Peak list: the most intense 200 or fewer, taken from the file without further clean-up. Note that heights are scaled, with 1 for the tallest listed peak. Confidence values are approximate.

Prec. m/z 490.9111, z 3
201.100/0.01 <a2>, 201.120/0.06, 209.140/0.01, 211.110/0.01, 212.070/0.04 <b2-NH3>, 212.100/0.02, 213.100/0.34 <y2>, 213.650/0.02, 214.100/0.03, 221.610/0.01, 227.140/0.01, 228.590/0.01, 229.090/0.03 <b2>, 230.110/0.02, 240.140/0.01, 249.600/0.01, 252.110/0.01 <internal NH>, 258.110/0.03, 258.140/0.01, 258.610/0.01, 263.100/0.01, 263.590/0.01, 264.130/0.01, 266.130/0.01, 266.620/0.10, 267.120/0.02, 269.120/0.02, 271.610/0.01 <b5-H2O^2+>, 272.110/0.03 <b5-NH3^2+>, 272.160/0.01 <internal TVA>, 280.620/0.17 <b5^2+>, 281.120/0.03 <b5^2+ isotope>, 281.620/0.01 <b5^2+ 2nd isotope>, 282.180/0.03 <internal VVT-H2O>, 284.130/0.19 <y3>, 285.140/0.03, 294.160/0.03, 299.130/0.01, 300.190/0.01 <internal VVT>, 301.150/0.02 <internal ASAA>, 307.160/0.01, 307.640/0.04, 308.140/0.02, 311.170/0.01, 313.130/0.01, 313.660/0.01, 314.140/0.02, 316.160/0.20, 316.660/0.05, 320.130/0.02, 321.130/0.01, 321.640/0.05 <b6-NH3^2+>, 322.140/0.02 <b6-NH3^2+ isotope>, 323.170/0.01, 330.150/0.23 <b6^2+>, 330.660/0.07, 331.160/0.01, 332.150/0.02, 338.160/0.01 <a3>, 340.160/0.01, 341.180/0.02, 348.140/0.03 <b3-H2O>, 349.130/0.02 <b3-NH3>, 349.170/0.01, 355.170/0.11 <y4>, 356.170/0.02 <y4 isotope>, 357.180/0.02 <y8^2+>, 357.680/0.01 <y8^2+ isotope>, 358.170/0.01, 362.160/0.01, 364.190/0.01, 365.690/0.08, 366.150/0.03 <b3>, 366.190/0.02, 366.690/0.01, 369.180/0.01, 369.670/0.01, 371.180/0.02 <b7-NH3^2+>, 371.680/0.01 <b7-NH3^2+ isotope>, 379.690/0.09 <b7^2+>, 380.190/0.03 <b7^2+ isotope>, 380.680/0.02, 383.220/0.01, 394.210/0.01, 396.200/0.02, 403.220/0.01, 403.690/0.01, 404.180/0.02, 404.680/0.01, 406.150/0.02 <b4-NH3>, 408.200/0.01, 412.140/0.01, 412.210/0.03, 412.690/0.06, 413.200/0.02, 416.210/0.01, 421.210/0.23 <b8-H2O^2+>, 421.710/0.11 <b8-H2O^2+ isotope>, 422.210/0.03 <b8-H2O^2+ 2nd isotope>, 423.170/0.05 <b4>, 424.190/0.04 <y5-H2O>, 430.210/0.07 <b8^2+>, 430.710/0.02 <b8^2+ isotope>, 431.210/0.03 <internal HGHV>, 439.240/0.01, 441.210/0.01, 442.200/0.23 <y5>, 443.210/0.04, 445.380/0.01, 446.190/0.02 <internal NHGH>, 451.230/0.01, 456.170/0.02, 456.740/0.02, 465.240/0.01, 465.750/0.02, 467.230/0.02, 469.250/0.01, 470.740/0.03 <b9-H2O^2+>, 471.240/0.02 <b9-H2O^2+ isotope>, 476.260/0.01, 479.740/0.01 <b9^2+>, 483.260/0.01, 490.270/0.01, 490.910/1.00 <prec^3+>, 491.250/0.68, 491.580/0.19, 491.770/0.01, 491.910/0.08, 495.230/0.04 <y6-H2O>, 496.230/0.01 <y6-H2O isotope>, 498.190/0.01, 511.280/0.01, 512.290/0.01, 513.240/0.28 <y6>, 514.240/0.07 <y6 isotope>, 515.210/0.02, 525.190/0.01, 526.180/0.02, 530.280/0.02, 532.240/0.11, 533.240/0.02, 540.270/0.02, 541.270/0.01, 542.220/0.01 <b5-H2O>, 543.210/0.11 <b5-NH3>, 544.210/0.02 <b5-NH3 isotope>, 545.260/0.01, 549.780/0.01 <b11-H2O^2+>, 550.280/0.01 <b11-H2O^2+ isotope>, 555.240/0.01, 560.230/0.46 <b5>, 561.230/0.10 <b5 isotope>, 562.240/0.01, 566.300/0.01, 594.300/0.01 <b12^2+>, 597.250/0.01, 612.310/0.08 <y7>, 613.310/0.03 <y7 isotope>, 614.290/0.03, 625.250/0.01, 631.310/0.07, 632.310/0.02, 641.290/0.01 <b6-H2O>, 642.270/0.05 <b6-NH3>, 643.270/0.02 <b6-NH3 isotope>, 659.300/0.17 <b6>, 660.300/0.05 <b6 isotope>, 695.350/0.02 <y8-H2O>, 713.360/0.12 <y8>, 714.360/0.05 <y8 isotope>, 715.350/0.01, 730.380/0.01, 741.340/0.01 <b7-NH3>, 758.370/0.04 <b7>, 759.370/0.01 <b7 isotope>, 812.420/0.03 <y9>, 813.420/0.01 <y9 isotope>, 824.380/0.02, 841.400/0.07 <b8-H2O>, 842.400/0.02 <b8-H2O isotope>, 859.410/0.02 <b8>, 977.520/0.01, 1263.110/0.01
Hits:
- NNHGHVVTVASAAGH, very high, 99%
Modifications: none
Calculated monoisotopic mass: 1469.7124 Da
Precursor error: -0.6 ppm
Bonds covered: 12 of 14
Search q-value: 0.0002
Measured neutral mass: 1469.711 Da
Specificity: one end was not made by the enzyme
Residues the ladder does not order: G14-H15

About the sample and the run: Species of origin: Rattus norvegicus. Digested with trypsin. Analysis was carried out on Q Exactive HF-X.